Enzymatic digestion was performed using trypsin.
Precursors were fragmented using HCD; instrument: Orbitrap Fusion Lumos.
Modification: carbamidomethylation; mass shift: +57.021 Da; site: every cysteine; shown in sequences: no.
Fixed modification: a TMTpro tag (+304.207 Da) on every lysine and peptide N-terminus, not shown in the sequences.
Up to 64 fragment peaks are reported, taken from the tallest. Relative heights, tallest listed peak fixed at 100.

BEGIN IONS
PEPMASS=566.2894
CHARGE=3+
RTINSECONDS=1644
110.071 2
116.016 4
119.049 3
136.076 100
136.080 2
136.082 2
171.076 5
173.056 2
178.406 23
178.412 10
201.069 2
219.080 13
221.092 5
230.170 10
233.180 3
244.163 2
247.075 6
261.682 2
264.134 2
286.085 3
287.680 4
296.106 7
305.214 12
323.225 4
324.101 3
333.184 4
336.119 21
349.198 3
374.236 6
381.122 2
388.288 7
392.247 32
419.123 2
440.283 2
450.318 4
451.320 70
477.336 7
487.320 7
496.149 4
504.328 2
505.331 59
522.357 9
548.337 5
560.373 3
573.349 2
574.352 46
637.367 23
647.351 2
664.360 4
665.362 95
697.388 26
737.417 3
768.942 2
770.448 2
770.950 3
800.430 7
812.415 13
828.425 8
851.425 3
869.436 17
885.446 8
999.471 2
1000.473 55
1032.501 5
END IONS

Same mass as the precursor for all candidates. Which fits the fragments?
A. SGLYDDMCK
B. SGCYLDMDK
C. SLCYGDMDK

The answer is SLCYGDMDK, option C. The b and y ions that match come to 2 for A, 7 for B and 12 for C.

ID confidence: 99%
Annotated peaks: 451.320 y1, 697.388 y3, 349.198 y3^2, 812.415 y4, 869.436 y5, 1032.501 y6, 392.247 b1, 505.331 b2, 665.362 b3, 828.425 b4, 885.446 b5, 1000.473 b6, 548.337 y2-18, 851.425 y5-18, 487.320 b2-18, 647.351 b3-18, 477.336 a2, 637.367 a3, 800.430 a4, 173.056 int GD, 219.080 int DM-28, 221.092 int YG, 247.075 int DM, 296.106 int CY-28, 324.101 int CY, 336.119 int YGD, 381.122 int CYG, 419.123 int GDMD, 496.149 int CYGD, 136.076 immonium Y, 305.214 cleaved tag